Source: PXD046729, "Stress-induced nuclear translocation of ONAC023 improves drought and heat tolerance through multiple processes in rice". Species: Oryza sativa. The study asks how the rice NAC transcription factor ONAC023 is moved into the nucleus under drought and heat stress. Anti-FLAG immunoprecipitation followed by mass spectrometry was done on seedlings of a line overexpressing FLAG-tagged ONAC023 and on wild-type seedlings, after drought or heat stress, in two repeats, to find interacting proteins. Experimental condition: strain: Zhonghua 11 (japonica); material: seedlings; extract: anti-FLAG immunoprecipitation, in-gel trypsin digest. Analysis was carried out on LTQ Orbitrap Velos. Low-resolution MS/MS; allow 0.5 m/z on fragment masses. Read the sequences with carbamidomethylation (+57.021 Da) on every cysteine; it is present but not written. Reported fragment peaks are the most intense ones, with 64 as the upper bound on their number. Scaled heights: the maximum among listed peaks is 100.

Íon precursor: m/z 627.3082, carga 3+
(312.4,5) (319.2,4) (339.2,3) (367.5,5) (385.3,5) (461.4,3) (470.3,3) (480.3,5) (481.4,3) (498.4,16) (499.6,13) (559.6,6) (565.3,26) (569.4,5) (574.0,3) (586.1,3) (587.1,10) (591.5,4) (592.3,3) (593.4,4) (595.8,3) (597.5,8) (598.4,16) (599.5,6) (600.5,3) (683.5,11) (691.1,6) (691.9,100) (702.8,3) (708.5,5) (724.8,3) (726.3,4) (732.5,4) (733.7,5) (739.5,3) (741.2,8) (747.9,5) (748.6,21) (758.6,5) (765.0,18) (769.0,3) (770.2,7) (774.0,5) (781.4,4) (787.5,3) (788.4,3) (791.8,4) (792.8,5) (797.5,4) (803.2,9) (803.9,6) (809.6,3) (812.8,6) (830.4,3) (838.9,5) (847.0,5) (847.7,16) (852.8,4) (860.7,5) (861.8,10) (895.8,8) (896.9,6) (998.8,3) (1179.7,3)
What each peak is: 797.5 is y6, 1179.7 is y10, 587.1 is b5, 598.4 is y11-H3PO4++ or y15+++
Suggested sequence: SRTEINSAHSS[Phospho]IVRSR
Conf.: 0.30
Alternative assignments: SRTEINSAHSSIVRS[Phospho]R - 0.20; SRTEINSAHS[Phospho]SIVRSR - 0.15; SRTEINS[Phospho]AHSSIVRSR - 0.10